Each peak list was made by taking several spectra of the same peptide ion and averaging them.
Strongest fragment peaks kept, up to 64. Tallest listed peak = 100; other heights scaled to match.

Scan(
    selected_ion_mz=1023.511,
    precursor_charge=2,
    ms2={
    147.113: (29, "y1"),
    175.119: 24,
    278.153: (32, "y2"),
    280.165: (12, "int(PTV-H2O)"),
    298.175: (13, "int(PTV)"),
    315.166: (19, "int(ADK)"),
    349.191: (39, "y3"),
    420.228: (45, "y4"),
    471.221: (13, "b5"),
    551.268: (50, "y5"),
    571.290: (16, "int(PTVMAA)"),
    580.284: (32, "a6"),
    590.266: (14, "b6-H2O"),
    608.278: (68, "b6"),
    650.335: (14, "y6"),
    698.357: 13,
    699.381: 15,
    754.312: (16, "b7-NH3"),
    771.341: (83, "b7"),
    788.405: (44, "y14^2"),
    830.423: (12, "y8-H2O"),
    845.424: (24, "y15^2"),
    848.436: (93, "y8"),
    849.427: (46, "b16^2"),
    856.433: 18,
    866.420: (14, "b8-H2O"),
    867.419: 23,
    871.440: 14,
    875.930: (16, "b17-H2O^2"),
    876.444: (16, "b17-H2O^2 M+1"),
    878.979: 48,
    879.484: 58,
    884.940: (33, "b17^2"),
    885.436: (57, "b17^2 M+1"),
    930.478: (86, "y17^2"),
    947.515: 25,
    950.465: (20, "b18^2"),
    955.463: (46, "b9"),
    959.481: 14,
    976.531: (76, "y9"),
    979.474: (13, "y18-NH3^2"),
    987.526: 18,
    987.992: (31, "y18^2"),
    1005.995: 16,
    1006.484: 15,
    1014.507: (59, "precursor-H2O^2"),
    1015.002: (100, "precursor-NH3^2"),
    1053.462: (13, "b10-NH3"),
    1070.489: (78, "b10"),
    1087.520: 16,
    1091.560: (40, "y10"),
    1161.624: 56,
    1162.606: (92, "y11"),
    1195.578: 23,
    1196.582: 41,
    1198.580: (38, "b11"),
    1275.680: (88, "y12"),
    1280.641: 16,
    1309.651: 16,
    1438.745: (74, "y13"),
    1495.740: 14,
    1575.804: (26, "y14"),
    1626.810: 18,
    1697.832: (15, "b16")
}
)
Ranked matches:
* AN[+0.9840]GLNHYLADKPTVMAAMK - confident
PTMs: deamidation on N2
Molecular formula: C89H144N24O27S2
Backbone bonds with an ion: 16 of 18
Protein: 7-cyano-7-deazaguanine synthase (queC, P77756)
Residues: 207-225

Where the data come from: The sample comes from Escherichia coli. Ion dissociation was performed by HCD.